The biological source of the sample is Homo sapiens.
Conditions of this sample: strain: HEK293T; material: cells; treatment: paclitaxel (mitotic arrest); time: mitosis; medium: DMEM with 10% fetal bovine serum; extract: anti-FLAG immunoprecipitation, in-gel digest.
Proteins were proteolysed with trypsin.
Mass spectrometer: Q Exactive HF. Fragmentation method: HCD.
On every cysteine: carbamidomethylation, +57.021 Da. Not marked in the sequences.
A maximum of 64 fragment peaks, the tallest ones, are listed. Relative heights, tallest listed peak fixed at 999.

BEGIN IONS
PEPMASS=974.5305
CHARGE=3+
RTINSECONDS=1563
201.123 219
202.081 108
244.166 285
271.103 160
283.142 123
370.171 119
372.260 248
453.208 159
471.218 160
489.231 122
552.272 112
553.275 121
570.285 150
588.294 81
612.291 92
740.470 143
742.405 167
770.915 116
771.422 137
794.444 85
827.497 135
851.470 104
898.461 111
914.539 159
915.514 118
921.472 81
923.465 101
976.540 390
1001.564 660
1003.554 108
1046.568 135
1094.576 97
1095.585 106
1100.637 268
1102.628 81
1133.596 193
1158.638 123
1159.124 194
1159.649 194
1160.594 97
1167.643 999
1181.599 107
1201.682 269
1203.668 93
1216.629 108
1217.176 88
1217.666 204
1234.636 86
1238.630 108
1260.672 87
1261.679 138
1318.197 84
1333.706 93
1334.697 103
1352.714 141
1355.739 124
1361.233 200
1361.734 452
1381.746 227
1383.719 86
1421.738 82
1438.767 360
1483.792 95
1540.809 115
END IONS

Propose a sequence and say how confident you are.
* TVSNSVPGRPVSSLGPGQTVSSSGPTIKPK, 99%

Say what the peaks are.
  244.17 y2
  372.26 y3
  740.47 y7
  827.50 y8
  914.54 y9
  1001.56 y10
  1100.64 y11
  1201.68 y12
  1483.79 y15
  742.41 y15^2
  1540.81 y16
  770.92 y16^2
  1167.64 y24^2
  1217.18 y25^2
  1260.67 y26^2
  1361.23 y28^2
  201.12 b2
  489.23 b5
  588.29 b6
  898.46 b9
  1094.58 b11
  1381.75 b14
  1438.77 b15
  1003.55 y21-H2O^2
  1158.64 y24-H2O^2
  1159.12 y24-NH3^2
  1352.71 y28-NH3^2
  471.22 b5-H2O
  570.29 b6-H2O
  1421.74 b15-NH3
  202.08 int(SN)
  283.14 int(PGQ)
  771.42 y16^2 M+1
  1095.59 b11 M+1
  1361.73 y28^2 M+1